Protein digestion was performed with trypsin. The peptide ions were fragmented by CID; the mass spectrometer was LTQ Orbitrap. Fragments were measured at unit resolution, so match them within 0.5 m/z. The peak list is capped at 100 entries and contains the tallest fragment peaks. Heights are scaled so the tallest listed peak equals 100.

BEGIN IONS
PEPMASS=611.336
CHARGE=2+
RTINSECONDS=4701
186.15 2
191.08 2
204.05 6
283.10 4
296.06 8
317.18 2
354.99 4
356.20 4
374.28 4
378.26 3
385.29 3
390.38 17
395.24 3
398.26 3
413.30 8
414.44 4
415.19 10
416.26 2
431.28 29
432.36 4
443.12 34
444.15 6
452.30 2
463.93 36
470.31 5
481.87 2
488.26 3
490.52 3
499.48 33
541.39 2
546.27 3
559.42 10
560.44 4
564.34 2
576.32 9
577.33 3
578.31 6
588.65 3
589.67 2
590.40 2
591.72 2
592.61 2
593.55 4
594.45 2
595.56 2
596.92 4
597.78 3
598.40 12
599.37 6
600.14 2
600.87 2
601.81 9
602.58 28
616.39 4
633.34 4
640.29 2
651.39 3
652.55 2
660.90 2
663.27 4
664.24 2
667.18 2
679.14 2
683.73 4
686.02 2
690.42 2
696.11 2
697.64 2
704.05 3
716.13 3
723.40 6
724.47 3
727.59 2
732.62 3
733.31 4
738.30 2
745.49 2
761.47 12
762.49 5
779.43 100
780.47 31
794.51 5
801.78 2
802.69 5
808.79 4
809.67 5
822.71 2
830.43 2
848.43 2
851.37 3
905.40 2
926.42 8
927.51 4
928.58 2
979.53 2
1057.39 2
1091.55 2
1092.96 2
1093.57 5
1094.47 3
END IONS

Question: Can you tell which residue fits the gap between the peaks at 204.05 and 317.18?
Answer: It works out to 113.13, which fits leucine or isoleucine (L/I) (residue mass 113.08).

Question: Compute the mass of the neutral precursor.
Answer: 1220.657 Da, the result of (m/z minus 1.00728) times 2.

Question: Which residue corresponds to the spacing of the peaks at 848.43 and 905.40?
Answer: They sit 56.97 apart, and that matches glycine (G) (residue mass 57.02).

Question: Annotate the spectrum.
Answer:
204.05	y2
317.18	y3
374.28	y4
431.28	y5
559.42	y6
616.39	y7
779.43	y8
390.38	y8++
926.42	y9
463.93	y9++
499.48	y10++
296.06	b3
443.12	b4
663.27	b6
848.43	b8
905.40	b9
356.20	y4-H2O
1093.57	y11-NH3
830.43	b8-H2O
1057.39	b11-H2O
415.19	a4
578.31	a5
602.58	precursor-H2O++
432.36	y5 isotope
444.15	b4 isotope
560.44	y6 isotope
664.24	b6 isotope
780.47	y8 isotope
927.51	y9 isotope
1094.47	y11-NH3 isotope

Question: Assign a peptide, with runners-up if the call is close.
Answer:
- (-17.03)-QIAFYGKGGIGK | near certain, 99%